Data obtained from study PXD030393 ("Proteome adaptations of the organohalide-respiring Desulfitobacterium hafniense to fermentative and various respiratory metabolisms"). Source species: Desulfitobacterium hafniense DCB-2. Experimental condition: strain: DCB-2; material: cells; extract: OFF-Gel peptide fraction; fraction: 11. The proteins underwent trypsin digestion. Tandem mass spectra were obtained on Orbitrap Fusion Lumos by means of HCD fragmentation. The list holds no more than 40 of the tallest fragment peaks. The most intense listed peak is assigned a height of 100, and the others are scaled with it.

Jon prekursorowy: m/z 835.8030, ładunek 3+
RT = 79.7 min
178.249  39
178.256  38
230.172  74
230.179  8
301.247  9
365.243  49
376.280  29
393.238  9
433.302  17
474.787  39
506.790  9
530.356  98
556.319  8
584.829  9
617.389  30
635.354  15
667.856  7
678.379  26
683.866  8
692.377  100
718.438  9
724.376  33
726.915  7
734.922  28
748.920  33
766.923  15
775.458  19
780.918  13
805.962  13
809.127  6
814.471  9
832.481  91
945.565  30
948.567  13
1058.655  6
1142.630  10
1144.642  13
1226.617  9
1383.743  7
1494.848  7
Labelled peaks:
y1 +K[TMT6plex]	376.280
y2 +G	433.302
y3 +P	530.356
y4 +S	617.389
y5 +T	718.438
y6 +G	775.458
y7 +G	832.481
y8 +I	945.565
y9 +L	1058.655
b1 +[TMT6plex]-Y	393.238
b4++ +M[Oxidation]K[TMT6plex]D	506.790
b8++	724.376
b9++ +L	780.918
y7-H2O	814.471
b4-CH4SO	948.567
b8-CH4SO	1383.743
a1	365.243
whole tag	230.172
Top hit: [TMT6plex]-YM[Oxidation]K[TMT6plex]DYGTNLIGGTSPGK[TMT6plex] (prob. 0.99)
PTMs: a TMT 6/10/11-plex tag on the N-terminus, oxidation on M2, a TMT 6/10/11-plex tag on K3 and a TMT 6/10/11-plex tag on K17
Elemental formula: C103[13C]12H184N23[15N]3O33S
Calculated monoisotopic mass: 2504.3553 Da
Error: +12.7 ppm
Bond coverage: 11 of 16
Protein: CoA-binding domain protein (Dhaf_3087, B8G049)
Species: Desulfitobacterium hafniense
Observed mass: 2504.387 Da